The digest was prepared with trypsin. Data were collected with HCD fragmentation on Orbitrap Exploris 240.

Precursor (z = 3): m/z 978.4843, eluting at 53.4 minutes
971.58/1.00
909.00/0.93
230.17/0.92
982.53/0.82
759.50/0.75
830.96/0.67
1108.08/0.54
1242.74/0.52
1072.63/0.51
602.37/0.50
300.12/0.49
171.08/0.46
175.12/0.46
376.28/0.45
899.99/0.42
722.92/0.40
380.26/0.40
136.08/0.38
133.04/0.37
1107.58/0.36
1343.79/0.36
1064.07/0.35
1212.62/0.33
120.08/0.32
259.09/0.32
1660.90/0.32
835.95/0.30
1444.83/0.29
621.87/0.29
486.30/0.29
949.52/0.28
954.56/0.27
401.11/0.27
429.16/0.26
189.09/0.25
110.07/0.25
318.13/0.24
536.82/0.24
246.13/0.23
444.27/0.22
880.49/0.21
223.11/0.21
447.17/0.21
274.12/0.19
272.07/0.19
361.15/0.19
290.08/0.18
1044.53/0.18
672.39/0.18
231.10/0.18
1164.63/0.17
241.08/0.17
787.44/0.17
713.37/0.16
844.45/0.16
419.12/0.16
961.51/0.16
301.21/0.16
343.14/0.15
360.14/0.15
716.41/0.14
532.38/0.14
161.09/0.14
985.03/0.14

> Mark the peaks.
175.12 = y1 | 532.38 = y2 | 759.50 = y4 | 380.26 = y4 2+ | 971.58 = y6 | 486.30 = y6 2+ | 1072.63 = y7 | 536.82 = y7 2+ | 1242.74 = y9 | 621.87 = y9 2+ | 1343.79 = y10 | 672.39 = y10 2+ | 1444.83 = y11 | 722.92 = y11 2+ | 787.44 = y12 2+ | 1660.90 = y13 | 830.96 = y13 2+ | 880.49 = y14 2+ | 909.00 = y15 2+ | 982.53 = y16 2+ | 1064.07 = y17 2+ | 1107.58 = y18 2+ | 189.09 = b2 | 318.13 = b3 | 447.17 = b4 | 954.56 = y6-NH3 | 171.08 = b2-H2O | 300.12 = b3-H2O | 429.16 = b4-H2O | 161.09 = a2 | 231.10 = int. TE | 241.08 = int. EE-H2O | 246.13 = int. C(+57.02)L-CO | 259.09 = int. EE | 272.07 = int. EC(+57.02)-H2O | 274.12 = int. C(+57.02)L | 290.08 = int. EC(+57.02) | 343.14 = int. C(+57.02)LS-H2O | 360.14 = int. TEE | 361.15 = int. C(+57.02)LS | 401.11 = int. EEC(+57.02)-H2O | 419.12 = int. EEC(+57.02) | 120.08 = immonium F | 133.04 = immonium C(cam) | 136.08 = immonium Y | 230.17 = intact tag | 1108.08 = y18 2+ iso1

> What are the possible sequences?
1. STEEC(+57.02)LSYFGVSETTGLTPDQVK(+229.16)R: 0.99